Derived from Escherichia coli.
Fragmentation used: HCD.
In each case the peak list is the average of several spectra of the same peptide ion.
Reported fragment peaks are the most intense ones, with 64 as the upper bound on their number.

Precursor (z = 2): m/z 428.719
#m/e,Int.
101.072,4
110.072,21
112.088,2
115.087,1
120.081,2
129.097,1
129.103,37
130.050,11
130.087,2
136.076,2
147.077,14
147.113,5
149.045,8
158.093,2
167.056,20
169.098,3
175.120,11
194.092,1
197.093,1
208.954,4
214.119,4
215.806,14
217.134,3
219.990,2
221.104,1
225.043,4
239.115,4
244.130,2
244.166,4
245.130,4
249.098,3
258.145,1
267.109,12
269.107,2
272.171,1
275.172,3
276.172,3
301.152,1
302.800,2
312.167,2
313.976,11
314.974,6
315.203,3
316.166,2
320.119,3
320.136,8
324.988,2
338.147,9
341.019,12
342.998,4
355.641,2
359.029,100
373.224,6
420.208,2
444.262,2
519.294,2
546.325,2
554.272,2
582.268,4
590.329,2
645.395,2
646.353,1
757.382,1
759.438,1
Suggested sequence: HEAPFKQ 0.98
Mods: none
Elemental formula: C39H57N11O11
Theoretical neutral mass: 855.4239 Da
Share of listed intensity explained: 27%
Cleavages seen: 4 of 6
Order not shown by the fragments: H1-E2, P4-F5
Identified fragments:
| m/z | ion |
|---|---|
| 101.07 | Imm-Q |
| 110.07 | Imm-H |
| 120.08 | Imm-F |
| 130.05 | y1-NH3 |
| 147.08 | y1 |
| 239.12 | a2 |
| 249.10 | b2-H2O |
| 258.15 | y2-NH3 |
| 267.11 | b2 |
| 275.17 | y2 |
| 316.17 | int. APF |
| 320.14 | b3-H2O |
| 338.15 | b3 |
| 373.22 | int. PFK |
| 420.21 | prec-NH3(2+) |
| 444.26 | int. APFK |
| 519.29 | y4 |
| 554.27 | a5 |
| 582.27 | b5 |
| 590.33 | y5 |